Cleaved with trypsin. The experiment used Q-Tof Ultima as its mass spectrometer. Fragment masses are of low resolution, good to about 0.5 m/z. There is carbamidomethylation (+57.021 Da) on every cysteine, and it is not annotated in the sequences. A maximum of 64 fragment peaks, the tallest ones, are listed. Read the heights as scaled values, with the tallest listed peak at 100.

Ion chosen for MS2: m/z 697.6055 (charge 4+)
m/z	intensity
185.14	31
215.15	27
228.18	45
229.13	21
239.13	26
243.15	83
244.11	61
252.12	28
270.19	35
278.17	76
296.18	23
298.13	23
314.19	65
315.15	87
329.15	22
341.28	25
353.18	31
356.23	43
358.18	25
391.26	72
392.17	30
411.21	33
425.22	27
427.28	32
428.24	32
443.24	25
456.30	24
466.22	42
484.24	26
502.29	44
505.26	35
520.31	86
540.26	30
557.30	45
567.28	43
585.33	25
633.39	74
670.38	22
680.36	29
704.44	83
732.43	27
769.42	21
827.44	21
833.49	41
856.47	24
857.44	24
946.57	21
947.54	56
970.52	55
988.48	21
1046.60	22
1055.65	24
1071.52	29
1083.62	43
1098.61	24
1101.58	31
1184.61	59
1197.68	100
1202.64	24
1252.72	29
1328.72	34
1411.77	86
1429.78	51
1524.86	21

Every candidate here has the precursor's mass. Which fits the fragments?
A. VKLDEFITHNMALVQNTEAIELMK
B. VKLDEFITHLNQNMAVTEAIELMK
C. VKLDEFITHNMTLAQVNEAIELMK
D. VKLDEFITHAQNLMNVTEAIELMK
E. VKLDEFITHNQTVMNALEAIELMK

The answer is C.

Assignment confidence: firm
Peak assignments:
mz,ion
278.17,y2
391.26,y3
520.31,y4
633.39,y5
704.44,y6
833.49,y7
947.54,y8
1046.60,y9
228.18,b2
341.28,b3
456.30,b4
585.33,b5
732.43,b6
946.57,b8
1083.62,b9
1197.68,b10
1328.72,b11
1429.78,b12
827.44,b7-H2O
1524.86,b13-H2O
1055.65,a9
680.36,y12++ or y18-H2O+++